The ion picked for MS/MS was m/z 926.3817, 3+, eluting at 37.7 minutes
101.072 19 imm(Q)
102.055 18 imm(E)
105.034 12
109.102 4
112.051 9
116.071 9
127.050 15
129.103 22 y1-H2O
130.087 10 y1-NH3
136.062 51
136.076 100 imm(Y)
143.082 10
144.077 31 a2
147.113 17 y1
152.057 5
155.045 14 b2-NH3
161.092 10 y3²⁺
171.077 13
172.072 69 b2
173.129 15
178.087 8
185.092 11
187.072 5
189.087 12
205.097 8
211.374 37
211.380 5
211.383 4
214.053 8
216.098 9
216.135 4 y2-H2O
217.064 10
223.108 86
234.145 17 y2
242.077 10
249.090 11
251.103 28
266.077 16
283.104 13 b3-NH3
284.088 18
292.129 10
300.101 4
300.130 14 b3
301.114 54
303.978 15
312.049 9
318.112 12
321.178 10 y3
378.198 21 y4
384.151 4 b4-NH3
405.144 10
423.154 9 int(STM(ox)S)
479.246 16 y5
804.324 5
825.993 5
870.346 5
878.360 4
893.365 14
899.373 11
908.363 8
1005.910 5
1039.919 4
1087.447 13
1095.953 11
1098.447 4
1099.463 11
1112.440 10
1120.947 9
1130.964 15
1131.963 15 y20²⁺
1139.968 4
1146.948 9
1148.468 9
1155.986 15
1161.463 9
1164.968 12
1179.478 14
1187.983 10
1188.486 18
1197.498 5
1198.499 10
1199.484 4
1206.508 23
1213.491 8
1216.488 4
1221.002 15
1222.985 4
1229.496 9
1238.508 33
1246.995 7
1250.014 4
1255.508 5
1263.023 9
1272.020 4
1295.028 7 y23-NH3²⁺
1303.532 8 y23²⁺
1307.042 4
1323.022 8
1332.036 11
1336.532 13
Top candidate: NGQTNCYQSYSTM(ox)SITDCRETGSSK (strong, 90%)
Elemental formula: C109H173N33O46S3
Mass error: -5.1 ppm
Explained intensity: 32%
Protein match: Ribonuclease pancreatic (RNASE1, P61823)
Residues: 93-117
Precursor neutral mass: 2776.123 Da
Stretches of unproven order: N1-G2, T4-N5, C6-E20

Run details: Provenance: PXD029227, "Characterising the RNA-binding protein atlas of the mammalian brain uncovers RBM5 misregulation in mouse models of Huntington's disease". Organism: Mus musculus. Experimental condition: material: brain hemisphere dissociated cells; genotype: wild type (R6/2 littermate); treatment: UV cross-linked (254 nm); extract: oligo(dT) pull-down of RNA-bound peptides; method: Q Exactive HF, C18 nanoLC, DDA. Proteolysis was carried out with trypsin. Ions fragmented via HCD.